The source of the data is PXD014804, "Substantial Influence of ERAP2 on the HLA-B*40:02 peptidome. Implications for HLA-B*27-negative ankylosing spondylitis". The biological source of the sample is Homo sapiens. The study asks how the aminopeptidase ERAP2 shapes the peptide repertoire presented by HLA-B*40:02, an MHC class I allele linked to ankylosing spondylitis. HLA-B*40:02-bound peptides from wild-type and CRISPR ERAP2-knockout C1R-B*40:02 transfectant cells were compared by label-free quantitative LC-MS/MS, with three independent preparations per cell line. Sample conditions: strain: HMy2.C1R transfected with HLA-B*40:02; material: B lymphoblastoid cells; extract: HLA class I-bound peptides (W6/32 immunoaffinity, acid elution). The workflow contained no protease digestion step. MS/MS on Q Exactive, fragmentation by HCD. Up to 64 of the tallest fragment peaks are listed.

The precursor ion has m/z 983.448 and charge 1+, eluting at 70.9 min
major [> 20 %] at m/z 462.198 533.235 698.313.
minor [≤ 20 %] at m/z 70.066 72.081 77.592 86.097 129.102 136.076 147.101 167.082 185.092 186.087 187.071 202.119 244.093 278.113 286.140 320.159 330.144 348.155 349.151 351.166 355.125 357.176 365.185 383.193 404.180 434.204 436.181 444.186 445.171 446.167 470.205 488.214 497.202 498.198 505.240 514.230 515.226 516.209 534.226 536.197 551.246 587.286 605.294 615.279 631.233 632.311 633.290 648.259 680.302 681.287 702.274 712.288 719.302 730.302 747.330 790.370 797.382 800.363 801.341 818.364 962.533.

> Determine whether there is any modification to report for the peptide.
The answer is no.

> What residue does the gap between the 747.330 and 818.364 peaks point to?
With a residue mass of 71.037, alanine (A) matches the gap of 71.034.

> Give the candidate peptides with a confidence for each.
GEVPSYNAF [confident]

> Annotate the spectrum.
351.17 = y3 | 514.23 = y4 | 698.31 = y6 | 797.38 = y7 | 187.07 = b2 | 286.14 = b3 | 383.19 = b4 | 633.29 = b6 | 747.33 = b7 | 818.36 = b8 | 497.20 = y4-NH3 | 680.30 = y6-H2O | 681.29 = y6-NH3 | 365.19 = b4-H2O | 615.28 = b6-H2O | 730.30 = b7-NH3 | 800.36 = b8-H2O | 801.34 = b8-NH3 | 605.29 = a6 | 790.37 = a8 | 167.08 = PS-H2O internal | 185.09 = PS internal | 186.09 = NA internal | 278.11 = YN internal | 330.14 = PSY-H2O internal | 348.16 = PSY internal | 349.15 = YNA internal | 436.18 = SYNA internal | 462.20 = PSYN internal | 533.24 = PSYNA internal | 70.07 = immonium P | 72.08 = immonium V | 136.08 = immonium Y

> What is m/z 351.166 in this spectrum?
m/z 351.166, ion y3, the last 3 residues (NAF), charge 1+.

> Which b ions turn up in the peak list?
b2, b3, b4, b6, b7 and b8.

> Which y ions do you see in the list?
y3, y4, y6 and y7.